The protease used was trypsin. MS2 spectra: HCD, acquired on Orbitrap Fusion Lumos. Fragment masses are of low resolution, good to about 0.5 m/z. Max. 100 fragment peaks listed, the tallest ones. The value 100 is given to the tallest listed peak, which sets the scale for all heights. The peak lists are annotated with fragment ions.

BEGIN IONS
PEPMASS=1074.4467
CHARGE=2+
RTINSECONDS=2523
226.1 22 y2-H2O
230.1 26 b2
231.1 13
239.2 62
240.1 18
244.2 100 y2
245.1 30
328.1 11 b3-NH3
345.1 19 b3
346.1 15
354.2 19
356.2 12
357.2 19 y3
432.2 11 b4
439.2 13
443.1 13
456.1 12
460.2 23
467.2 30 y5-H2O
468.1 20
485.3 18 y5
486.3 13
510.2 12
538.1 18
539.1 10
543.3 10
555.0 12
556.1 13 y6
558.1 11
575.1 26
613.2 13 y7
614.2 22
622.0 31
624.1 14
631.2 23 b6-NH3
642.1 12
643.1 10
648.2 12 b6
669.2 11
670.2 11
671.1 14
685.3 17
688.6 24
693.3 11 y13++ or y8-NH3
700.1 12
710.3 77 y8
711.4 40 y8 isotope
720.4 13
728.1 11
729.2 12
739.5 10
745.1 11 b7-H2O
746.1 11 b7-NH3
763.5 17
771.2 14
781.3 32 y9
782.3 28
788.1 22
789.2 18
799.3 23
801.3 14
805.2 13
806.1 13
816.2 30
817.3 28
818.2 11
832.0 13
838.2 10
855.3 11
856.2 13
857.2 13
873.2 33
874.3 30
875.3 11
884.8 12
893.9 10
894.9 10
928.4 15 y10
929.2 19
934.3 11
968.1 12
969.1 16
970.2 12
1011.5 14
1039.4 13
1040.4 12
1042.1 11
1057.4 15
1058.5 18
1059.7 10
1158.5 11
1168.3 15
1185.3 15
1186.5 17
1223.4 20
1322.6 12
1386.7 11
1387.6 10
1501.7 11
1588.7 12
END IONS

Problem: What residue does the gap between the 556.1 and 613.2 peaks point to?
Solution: The peaks are 57.1 apart, matching glycine (G) with residue mass 57.0.

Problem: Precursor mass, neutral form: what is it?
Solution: From (m/z − 1.00728) × 2 we get 2146.879 Da.

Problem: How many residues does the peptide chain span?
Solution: Peptide length = 20 residues.

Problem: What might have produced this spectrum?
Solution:
#1 DNDSESDYM[+15.9949]FM[+15.9949]APGAGAIPK | 99%

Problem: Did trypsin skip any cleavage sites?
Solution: No missed cleavages.

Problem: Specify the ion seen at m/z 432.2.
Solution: The identity of the m/z 432.2 peak is b4: the first 4 residues (DNDS), charge 1+.